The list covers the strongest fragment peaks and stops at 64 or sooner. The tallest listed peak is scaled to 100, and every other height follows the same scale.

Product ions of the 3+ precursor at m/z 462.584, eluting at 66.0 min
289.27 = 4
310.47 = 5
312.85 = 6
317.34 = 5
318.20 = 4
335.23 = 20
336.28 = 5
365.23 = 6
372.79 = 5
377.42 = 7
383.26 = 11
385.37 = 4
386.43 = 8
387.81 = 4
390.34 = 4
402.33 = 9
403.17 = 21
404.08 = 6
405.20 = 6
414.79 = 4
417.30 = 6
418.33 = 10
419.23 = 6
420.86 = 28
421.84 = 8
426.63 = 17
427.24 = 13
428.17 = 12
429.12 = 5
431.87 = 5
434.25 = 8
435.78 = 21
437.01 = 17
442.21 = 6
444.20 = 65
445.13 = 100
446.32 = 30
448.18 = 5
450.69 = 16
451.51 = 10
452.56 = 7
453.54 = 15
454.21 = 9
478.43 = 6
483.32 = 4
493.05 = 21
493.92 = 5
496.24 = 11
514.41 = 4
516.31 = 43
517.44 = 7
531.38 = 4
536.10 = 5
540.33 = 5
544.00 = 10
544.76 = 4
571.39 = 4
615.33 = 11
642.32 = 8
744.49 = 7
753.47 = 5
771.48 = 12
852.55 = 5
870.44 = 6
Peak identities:
403.17,y3
516.31,y4
615.33,y5
372.79,y6++
544.00,y9++
514.41,b5
642.32,b6
771.48,b7
870.44,b8
435.78,b8++
383.26,b4-H2O
496.24,b5-H2O
404.08,y3 M+1
517.44,y4 M+1
First choice: EGITLQEVLNNR, confident, 99%
Mods: none | Formula: C58H100N18O21 | Calculated monoisotopic mass: 1384.7310 Da | Explained intensity: 24%

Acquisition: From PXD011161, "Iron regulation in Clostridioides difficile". Source organism: Clostridioides difficile 050-P50-2011. Experimental condition: material: cells (cytoplasmic proteome); genotype: wild type; treatment: high iron; dose: 15 µM iron; time: exponential growth phase; medium: Clostridium difficile minimal medium (CDMM). The digesting enzyme was trypsin. The fragmentation method was CID, and the measurements were made on LTQ Orbitrap Elite. MS2 resolution: low (0.5 m/z tolerance).